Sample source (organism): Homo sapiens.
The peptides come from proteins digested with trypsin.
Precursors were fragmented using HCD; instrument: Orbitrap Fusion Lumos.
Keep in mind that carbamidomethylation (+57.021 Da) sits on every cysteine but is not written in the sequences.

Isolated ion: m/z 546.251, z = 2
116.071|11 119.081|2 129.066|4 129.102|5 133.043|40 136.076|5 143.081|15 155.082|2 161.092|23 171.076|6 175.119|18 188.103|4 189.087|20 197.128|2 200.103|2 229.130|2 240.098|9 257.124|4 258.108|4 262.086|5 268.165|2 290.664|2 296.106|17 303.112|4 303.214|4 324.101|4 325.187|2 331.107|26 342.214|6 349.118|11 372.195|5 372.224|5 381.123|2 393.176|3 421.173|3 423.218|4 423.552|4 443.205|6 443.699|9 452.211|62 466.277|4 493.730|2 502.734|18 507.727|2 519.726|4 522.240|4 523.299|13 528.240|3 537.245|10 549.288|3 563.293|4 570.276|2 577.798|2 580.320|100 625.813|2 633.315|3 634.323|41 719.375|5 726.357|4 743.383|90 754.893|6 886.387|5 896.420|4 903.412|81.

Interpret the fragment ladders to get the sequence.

The precursor's neutral mass is 1090.487 Da, given m/z 546.251 and charge 2+.

y series (read from the C-terminus; start 19.018, water plus a proton):
y1 175.119: +156.101 = R
y2 303.214: +128.095 = K
y3 466.277: +163.063 = Y
y4 523.299: +57.022 = G
y5 580.320: +57.021 = G
y6 743.383: +163.063 = Y
y7 903.412: +160.029 = C(+57.02)
Between the last y ion and the whole peptide (MH+): 188.08 = tentatively S + T, order unknown

b series | from N-terminus | start H+ (1.007):
b2 189.087: +188.080 = tentatively G + M, or S + T, order unknown
b3 349.118: +160.031 = C(+57.02)

From these steps alone: [188.080]CYGGYKR.

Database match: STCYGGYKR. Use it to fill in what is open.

ST weighs 188.080, for the gap of 188.080.
Whole peptide: calculated 1090.487 Da, measured 1090.487.

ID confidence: high
Annotation: 133.043 is immonium C(cam), 136.076 is immonium Y, 161.092 is a2, 171.076 is b2-H2O, 175.119 is y1, 189.087 is b2, 262.086 is TC internal, 290.664 is y5(2+), 296.106 is CY-CO internal, 303.214 is y2, 324.101 is CY internal, 331.107 is b3-H2O, 349.118 is b3, 372.195 is y6(2+), 381.123 is CYG internal, 443.699 is y7-NH3(2+), 452.211 is y7(2+), 466.277 is y3, 493.730 is y8-H2O(2+), 502.734 is y8(2+), 523.299 is y4, 537.245 is prec-H2O(2+), 563.293 is y5-NH3, 580.320 is y5, 726.357 is y6-NH3, 743.383 is y6, 886.387 is y7-NH3, 903.412 is y7